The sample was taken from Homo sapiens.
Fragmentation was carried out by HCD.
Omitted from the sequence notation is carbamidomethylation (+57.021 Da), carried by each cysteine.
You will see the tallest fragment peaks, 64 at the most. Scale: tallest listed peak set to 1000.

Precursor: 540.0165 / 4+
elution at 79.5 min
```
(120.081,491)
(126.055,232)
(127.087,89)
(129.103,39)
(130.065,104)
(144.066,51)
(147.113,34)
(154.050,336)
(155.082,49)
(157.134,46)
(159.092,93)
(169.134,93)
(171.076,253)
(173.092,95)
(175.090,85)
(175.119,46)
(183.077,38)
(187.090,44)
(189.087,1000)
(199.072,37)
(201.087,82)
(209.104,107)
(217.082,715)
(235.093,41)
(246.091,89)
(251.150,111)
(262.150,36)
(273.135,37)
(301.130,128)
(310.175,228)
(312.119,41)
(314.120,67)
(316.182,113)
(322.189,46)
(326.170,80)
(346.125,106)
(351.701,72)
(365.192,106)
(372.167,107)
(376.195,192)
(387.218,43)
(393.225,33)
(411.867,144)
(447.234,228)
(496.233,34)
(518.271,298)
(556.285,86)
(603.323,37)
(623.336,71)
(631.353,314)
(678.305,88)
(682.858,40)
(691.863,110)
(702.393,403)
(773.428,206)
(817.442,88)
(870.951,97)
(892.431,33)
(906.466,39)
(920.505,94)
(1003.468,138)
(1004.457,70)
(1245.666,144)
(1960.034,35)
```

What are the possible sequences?
SEEAMNLHPVEFAALAHYK
Assignment confidence: confident, 99%

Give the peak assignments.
{"immonium F": 120.081, "y1-H2O": 129.103, "y1": 147.113, "internal EA-CO": 173.092, "internal EA-H2O": 183.077, "a2": 189.087, "b2-H2O": 199.072, "internal EA": 201.087, "internal AH": 209.104, "b2": 217.082, "internal MN": 246.091, "internal LH": 251.150, "internal HY-CO": 273.135, "internal HY": 301.130, "y2": 310.175, "y5 2+": 316.182, "internal LAH": 322.189, "internal PVE": 326.170, "b3": 346.125, "y6 2+": 351.701, "internal NLH": 365.192, "internal AHY": 372.167, "y7 2+": 387.218, "internal ALAH": 393.225, "y3": 447.234, "internal MNLH": 496.233, "y4": 518.271, "y11 2+": 623.336, "y5": 631.353, "y12-H2O 2+": 682.858, "y12 2+": 691.863, "y6": 702.393, "y7": 773.428, "y15 2+": 870.951, "y16 2+": 906.466, "y8": 920.505, "y11": 1245.666}

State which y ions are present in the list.
y1, y2, y3, y4, y5, y6, y7, y8, y11, y12, y15 and y16.

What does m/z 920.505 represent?
The peak at m/z 920.505 is the ion y8, which here means the last 8 residues (FAALAHYK), charge 1+.

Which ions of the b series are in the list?
b2 and b3.

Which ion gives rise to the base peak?
Assignment for m/z 189.087: a2, i.e. the first 2 residues (SE), charge 1+, minus CO.